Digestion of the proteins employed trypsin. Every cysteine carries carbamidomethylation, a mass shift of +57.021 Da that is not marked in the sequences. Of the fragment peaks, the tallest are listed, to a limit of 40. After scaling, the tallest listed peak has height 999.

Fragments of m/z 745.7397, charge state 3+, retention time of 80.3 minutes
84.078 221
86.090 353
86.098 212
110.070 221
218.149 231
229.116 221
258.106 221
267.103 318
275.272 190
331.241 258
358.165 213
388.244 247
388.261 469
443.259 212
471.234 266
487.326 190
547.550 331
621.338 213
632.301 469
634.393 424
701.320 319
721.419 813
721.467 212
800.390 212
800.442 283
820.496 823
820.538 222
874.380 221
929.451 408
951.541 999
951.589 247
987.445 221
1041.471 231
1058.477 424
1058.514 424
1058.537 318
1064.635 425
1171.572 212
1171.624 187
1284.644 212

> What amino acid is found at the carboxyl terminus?
Lysine, K.

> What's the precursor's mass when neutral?
The value is 2234.197 Da, the product of (m/z − 1.00728) and 3.

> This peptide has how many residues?
Length: 20 residues.

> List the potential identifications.
ALCENLVEELLMVSFVGIAK 99%

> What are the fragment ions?
m/z 218.15: y2 +AK
m/z 388.26: y4 +GI
m/z 487.33: y5 +V
m/z 634.39: y6 +F
m/z 721.42: y7 +S
m/z 820.50: y8 +V
m/z 951.54: y9 +M
m/z 1064.64: y10 +L
m/z 701.32: b6
m/z 800.39: b7 +V
m/z 929.45: b8 +E
m/z 1058.48: b9 +E
m/z 1171.57: b10 +L
m/z 1284.64: b11 +L
m/z 1041.47: b9-NH3
m/z 86.10: imm L/I

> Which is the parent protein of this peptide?
Isoleucine--tRNA ligase (ileS, A0AB73QS11, Helicobacter pylori), residues 857 to 876.